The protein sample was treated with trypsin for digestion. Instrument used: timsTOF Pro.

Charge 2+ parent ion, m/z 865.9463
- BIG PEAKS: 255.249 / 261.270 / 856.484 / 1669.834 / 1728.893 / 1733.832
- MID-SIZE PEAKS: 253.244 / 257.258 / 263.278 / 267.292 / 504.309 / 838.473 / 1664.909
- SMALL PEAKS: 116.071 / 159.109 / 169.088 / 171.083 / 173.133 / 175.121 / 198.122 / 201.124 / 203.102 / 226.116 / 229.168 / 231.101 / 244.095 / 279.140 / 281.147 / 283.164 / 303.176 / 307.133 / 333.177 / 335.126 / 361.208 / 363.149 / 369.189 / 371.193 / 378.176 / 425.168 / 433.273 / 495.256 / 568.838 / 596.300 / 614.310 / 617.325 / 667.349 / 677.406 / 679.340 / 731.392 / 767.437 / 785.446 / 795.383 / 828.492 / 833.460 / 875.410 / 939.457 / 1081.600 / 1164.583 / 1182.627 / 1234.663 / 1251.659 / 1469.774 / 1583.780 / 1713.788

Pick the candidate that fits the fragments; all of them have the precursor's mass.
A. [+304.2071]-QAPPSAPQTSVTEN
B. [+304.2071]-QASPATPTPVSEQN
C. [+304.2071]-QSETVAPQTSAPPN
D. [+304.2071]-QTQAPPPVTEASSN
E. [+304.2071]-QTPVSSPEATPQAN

[+304.2071]-QAPPSAPQTSVTEN, candidate A. b and y ions matched in the spectrum: 9 for A, 2 for B, 1 for C, 1 for D and 1 for E.

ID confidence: 0.99
Assigned peaks:
- y3, 363.149
- y8, 875.410
- b1, 433.273
- b2, 504.309
- b5, 785.446
- b6, 856.484
- b8, 1081.600
- b9, 1182.627
- b12, 1469.774
- y2-H2O, 244.095
- b5-H2O, 767.437
- b6-H2O, 838.473
- b10-H2O, 1251.659
- a6, 828.492
- int(PQTSVT), 614.310